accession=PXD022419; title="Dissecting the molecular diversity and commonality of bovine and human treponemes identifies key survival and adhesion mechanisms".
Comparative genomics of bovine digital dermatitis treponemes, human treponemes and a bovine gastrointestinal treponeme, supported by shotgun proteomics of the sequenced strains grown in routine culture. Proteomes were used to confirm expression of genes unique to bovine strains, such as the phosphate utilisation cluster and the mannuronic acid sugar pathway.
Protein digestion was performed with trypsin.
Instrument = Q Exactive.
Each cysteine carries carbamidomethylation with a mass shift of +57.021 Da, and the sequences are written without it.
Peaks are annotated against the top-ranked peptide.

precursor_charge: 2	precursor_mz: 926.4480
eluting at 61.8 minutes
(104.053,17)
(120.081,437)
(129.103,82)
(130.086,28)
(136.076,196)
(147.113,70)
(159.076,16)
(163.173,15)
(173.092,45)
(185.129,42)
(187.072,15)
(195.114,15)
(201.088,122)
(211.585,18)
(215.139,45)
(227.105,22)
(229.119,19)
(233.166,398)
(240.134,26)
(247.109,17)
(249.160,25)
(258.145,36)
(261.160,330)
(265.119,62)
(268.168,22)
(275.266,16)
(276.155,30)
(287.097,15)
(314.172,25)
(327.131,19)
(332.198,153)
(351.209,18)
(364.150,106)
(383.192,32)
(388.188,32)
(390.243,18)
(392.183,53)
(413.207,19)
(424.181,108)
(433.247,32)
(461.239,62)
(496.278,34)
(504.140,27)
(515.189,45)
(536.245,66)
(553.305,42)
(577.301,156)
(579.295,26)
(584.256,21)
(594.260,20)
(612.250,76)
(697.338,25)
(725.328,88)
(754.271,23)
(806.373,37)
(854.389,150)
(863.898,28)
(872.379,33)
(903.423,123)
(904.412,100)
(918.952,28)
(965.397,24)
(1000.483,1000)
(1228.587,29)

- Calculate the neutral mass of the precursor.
  1850.881 Da, i.e. (m/z − 1.00728) × 2.

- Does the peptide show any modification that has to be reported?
  No modification to report.

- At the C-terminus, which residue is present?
  Lysine (K)

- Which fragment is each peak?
  104.05 (imm(M)); 120.08 (imm(F)); 129.10 (y1-H2O); 130.09 (y1-NH3); 136.08 (imm(Y)); 147.11 (y1); 173.09 (int AE-CO); 185.13 (int LA); 195.11 (int PP); 201.09 (int AE); 229.12 (int LD); 233.17 (a2); 258.15 (y2-H2O); 261.16 (b2); 276.16 (y2); 287.10 (int NDG); 314.17 (int LAE); 327.13 (int PND); 332.20 (b3); 364.15 (int AEY); 392.18 (int YLD); 424.18 (int DPPN); 433.25 (a4); 461.24 (b4); 515.19 (int PNDGM); 577.30 (y5); 806.37 (y7); 903.42 (y8); 1000.48 (y9); 1228.59 (y11)

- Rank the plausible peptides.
  FLAEYLDPPNDGMIEK
Certainty: almost certain, 99%